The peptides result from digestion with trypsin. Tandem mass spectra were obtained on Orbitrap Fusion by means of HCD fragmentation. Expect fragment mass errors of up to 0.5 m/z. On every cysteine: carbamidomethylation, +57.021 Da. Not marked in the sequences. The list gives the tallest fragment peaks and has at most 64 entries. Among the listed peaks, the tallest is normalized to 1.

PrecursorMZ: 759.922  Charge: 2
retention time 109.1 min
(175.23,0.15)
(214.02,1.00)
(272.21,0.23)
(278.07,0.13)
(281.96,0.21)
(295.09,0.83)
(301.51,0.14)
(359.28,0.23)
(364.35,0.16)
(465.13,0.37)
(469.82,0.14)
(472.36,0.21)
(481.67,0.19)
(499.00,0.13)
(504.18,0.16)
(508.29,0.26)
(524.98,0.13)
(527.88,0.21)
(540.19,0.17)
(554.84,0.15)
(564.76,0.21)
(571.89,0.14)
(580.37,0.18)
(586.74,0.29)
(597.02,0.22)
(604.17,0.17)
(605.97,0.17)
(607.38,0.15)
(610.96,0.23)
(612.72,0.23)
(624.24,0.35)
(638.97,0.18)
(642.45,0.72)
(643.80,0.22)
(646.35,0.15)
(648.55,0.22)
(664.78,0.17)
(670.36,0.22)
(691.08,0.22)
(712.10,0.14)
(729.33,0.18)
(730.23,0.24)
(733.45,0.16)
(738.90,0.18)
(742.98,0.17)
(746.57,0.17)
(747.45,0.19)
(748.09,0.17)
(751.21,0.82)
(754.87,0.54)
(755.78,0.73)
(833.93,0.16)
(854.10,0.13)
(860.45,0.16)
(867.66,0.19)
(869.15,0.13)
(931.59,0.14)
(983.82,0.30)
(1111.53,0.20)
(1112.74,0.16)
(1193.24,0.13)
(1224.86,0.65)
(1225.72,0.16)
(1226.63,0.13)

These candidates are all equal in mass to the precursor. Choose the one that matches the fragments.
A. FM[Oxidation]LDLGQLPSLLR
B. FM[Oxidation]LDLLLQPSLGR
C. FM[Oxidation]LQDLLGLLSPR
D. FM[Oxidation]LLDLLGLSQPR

(C)

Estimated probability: 99%
Explained peaks: y1 (175.23), y2 (272.21), y3 (359.28), y4 (472.36), y6 (642.45), y7 (755.78), y9 (983.82), y11 (1224.86), b2 (295.09), b6-NH3 (747.45), b7-NH3 (860.45), a4 (508.29), precursor-H2O^2 (751.21), y11 M+1 (1225.72)